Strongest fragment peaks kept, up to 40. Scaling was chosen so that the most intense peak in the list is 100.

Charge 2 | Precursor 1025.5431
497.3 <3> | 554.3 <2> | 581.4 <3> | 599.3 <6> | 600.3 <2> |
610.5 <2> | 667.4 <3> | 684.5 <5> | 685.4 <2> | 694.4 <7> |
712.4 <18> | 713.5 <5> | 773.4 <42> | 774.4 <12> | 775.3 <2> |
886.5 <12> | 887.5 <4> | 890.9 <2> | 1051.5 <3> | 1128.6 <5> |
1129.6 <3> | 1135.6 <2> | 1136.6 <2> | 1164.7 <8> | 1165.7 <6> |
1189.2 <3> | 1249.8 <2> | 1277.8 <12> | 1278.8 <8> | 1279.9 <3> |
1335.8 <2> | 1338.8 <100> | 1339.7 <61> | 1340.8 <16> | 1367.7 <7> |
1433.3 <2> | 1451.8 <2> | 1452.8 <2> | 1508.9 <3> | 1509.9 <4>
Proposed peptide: IGEELGIPIEIIPGEDEAR, strong, 90%
PTMs: none
Chemical formula: C90H148N22O32
Precursor mass error: +4.2 ppm
Matched intensity: 85%
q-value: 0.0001
Neutral mass: 2049.072 Da
Stretches of unproven order: I1-L5, P8-I9, P13-R19
Identified fragments: 1338.8 is y12 | 1339.7 is y12 13C | 773.4 is y7 | 712.4 is b7 | 1277.8 is b12 | 886.5 is y8 | 774.4 is y7 13C | 1164.7 is b11 | 1278.8 is b12 13C | 694.4 is b7-H2O | 1165.7 is b11 13C | 599.3 is b6 | 1128.6 is y10 | 713.5 is b7 13C | 684.5 is a7 | 887.5 is y8 13C | 581.4 is b6-H2O | 1051.5 is b10 | 1129.6 is y10 13C | 1508.9 is y14 | 600.3 is b6 13C | 1451.8 is y13 | 1249.8 is a12 | 1452.8 is y13 13C

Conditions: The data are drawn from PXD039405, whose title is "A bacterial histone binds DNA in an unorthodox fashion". Experimental condition: organism: Bdellovibrio bacteriovorus; material: cells; extract: sucrose gradient top fraction (soluble cytosolic proteins); method: LTQ Orbitrap Velos, CID, 120 min stepped gradient. Protein digestion was performed with trypsin. Fragmentation type: CID. Expect fragment mass errors of up to 0.5 m/z.